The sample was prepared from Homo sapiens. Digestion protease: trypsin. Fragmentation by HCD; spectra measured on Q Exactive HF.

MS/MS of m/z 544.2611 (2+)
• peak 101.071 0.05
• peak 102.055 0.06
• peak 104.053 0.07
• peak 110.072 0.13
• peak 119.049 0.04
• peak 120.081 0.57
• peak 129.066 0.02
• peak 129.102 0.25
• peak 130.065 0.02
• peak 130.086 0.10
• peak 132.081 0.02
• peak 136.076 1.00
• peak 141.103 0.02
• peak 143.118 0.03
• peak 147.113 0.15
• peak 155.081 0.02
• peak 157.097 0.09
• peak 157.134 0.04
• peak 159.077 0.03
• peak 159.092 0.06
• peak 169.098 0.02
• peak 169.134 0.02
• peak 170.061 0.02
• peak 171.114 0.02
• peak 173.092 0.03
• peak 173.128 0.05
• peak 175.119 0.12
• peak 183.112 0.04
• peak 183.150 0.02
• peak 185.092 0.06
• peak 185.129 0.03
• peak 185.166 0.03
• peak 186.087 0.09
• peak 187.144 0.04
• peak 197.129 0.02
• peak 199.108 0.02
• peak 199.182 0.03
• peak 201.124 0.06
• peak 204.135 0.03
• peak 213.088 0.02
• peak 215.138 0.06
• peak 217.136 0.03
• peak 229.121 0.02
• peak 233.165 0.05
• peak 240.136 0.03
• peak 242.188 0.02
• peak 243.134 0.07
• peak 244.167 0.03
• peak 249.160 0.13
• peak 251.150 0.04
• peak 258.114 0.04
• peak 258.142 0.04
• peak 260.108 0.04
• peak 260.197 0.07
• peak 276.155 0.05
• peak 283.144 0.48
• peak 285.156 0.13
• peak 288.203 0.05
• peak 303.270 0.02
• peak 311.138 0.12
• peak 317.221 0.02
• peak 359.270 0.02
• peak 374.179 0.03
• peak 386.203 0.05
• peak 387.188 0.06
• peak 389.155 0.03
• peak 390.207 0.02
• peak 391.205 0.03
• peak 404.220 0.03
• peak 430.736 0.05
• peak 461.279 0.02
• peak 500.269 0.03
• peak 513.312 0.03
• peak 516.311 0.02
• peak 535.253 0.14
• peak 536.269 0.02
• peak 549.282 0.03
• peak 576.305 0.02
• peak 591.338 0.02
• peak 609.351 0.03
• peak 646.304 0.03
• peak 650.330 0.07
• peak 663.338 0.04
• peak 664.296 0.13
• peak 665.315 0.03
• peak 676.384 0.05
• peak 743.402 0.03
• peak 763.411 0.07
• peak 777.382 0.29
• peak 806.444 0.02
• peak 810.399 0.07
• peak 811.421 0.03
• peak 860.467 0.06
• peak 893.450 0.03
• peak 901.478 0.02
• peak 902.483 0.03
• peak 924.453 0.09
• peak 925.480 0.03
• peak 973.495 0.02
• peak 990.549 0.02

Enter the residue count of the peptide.
Number of residues: 8.

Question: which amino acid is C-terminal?
Lysine, symbol K.

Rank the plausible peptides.
1) YFLEMQEK | 0.99

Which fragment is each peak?
imm(Q) 101.07
imm(E) 102.06
imm(M) 104.05
imm(F) 120.08
y1-18 129.10
y1-17 130.09
imm(Y) 136.08
y1 147.11
int. LE-28 215.14
int. LE 243.13
y2-18 258.14
int. MQ 260.11
y2 276.16
a2 283.14
b2 311.14
y3-18 386.20
y3-17 387.19
y4 535.25
y5 664.30
y6 777.38
y7 924.45

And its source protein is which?
Microtubule-associated serine/threonine-protein kinase 3 (MAST3, O60307), residues 238 to 245.

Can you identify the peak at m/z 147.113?
The peak at m/z 147.113 belongs to y1, i.e. the last residue (K), charge 1+.

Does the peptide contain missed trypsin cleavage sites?
Zero missed sites.